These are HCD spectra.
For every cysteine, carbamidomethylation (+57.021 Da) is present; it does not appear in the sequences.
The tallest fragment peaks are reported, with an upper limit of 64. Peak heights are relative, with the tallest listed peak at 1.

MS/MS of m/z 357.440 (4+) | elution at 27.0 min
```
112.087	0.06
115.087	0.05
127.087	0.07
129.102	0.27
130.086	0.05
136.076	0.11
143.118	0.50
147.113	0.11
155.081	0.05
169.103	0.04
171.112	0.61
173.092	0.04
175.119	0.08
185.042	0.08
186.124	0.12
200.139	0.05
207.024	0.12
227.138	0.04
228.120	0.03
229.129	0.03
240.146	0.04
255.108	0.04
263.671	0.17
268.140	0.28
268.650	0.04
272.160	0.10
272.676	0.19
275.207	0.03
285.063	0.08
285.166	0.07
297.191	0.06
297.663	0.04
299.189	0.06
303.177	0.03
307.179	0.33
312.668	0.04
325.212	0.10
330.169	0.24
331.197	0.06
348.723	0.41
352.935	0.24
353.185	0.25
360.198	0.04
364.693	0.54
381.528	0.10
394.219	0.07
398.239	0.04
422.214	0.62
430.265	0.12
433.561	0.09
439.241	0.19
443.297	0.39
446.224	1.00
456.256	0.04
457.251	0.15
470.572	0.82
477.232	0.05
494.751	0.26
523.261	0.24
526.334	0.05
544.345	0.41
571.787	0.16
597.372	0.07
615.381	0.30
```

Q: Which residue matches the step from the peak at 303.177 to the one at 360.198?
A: The gap comes to 57.021. The residue that fits is glycine (G), residue mass 57.021.

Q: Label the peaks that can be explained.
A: 175.119 y1, 303.177 y3, 360.198 y4, 457.251 y5, 229.129 y5^2, 307.179 y6^2, 364.693 y7^2, 446.224 y8^2, 494.751 y9^2, 330.169 y9^3, 523.261 y10^2, 571.787 y11^2, 381.528 y11^3, 433.561 y12^3, 285.166 b2, 439.241 b4, 268.650 b5^2, 268.140 b2-NH3, 422.214 b4-NH3, 477.232 b8-NH3^2, 352.935 p-H2O^4, 353.185 p-NH3^4, 127.087 internal-PG-CO, 155.081 internal-PG, 112.087 R-NH3 immonium, 136.076 Y immonium

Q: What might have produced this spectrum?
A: QRPGPYDRPGAGR
Certainty: good, 90%

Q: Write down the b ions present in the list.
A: b2, b4 and b5.

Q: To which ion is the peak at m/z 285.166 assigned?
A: m/z 285.166 is assigned as b2, that is, the first 2 residues (QR), charge 1+.

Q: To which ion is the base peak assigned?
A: At m/z 446.224: y8^2, corresponding to the last 8 residues (YDRPGAGR), charge 2+.